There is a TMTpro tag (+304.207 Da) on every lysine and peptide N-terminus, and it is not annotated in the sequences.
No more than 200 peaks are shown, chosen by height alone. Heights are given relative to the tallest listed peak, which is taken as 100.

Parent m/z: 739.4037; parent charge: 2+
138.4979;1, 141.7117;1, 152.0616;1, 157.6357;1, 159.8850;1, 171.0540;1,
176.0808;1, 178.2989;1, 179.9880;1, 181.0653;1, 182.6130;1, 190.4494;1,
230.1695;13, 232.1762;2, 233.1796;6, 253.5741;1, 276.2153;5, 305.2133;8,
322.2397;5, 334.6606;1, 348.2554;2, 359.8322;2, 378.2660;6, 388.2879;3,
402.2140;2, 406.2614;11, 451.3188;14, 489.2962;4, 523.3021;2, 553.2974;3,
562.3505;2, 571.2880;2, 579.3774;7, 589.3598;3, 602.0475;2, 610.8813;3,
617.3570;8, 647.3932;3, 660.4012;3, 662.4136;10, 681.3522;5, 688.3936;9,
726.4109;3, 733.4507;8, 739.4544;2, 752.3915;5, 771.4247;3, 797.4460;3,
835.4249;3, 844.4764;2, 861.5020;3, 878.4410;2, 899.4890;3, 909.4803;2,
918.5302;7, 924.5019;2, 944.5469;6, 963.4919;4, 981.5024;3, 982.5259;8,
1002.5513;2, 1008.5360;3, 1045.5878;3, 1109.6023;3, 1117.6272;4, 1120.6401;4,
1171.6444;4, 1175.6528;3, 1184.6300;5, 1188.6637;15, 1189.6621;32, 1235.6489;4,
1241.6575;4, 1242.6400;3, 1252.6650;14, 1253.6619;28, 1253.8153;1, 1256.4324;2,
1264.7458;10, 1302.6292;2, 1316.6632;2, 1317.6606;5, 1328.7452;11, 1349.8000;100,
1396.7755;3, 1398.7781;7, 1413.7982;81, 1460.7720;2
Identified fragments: 305.2133 tag ion | 378.2660 a1 | 406.2614 b1 | 451.3188 y1 | 489.2962 b2-CH4SO | 553.2974 b2 | 562.3505 y2-NH3 | 579.3774 y2 | 617.3570 b3-CH4SO | 662.4136 y3-CH4SO | 681.3522 b3 | 688.3936 b4-CH4SO | 726.4109 y3 | 733.4507 y4-CH4SO | 752.3915 b4 | 797.4460 y4 | 835.4249 b5-CH4SO | 963.4919 b6-CH4SO
Suggested sequence: TM[Oxidation]QAM[Oxidation]QK [90%]
Modifications: oxidation on M2 and oxidation on M5
Chemical formula: C49[13C]14H110N12[15N]4O19S2
Mass error: +0.2 ppm
Explained intensity: 20%
Cleavages seen: 6 of 6
Taxon: Mus musculus
Measured neutral mass: 1476.793 Da

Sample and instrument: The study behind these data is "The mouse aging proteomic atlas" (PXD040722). The sample analysed here came from Mus musculus. Conditions of this sample: strain: C57BL/6J; genotype: wild type; mixed in run: ages 6, 15, 24 and 30 months. The peptides result from digestion with trypsin. Instrument: Orbitrap Fusion Lumos.